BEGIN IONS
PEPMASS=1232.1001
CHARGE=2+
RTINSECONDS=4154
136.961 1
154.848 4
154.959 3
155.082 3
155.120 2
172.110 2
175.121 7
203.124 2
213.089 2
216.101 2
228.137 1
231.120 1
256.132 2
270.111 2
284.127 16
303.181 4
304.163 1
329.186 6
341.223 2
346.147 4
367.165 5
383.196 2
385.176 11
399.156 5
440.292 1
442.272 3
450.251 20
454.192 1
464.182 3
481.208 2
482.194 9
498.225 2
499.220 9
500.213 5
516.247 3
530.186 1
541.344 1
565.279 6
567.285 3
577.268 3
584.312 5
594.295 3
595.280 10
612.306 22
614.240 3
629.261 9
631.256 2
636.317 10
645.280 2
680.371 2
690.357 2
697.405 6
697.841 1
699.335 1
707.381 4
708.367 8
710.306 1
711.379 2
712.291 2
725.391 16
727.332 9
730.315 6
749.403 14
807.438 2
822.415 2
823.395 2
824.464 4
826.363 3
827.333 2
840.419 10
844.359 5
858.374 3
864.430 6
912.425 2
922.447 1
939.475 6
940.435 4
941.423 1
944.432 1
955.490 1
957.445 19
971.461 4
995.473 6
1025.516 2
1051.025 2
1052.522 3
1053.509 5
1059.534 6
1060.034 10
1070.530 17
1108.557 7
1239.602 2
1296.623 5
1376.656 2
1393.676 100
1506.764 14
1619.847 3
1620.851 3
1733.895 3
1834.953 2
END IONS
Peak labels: 155.082 [PG internal], 175.121 [y1], 203.124 [a2], 213.089 [DP internal], 216.101 [TN internal], 228.137 [NL internal], 231.120 [b2], 270.111 [DPG internal], 284.127 [PGE internal], 303.181 [y2], 329.186 [TNL internal], 341.223 [NLL internal], 346.147 [b3], 385.176 [PGET internal], 399.156 [DPGE internal], 442.272 [TNLL internal], 450.251 [y3], 499.220 [PGETN internal], 565.279 [y4], 612.306 [PGETNL internal], 629.261 [b6], 636.317 [y5], 645.280 [PGMLMD internal], 730.315 [b7], 749.403 [y6], 827.333 [b8-NH3], 844.359 [b8], 864.430 [y7], 957.445 [b9], 995.473 [y8], 1051.025 [y19-NH3(2+)], 1052.522 [b10-H2O], 1053.509 [b10-NH3], 1059.534 [y19(2+)], 1060.034 [y19(2+) 13C], 1070.530 [b10], 1108.557 [y9], 1239.602 [y10], 1296.623 [y11], 1376.656 [y12-NH3], 1393.676 [y12], 1506.764 [y13], 1619.847 [y14], 1620.851 [y14 13C], 1733.895 [y15], 1834.953 [y16]
Leading candidate: VMDPGETNLLPGMLMDIADFQR
How sure: very high
Next best: none in contention
Molecular formula: C106H171N27O34S3; Protein's organism: Leuconostoc gelidum; Measured neutral mass: 2462.186 Da

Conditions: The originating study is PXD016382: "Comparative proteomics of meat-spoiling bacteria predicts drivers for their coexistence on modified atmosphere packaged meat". Sample conditions: material: bacterial cells; medium: meat simulation medium; time: exponential growth phase. enzyme=trypsin. The spectra come from Q Exactive HF-X, and fragmentation was by HCD.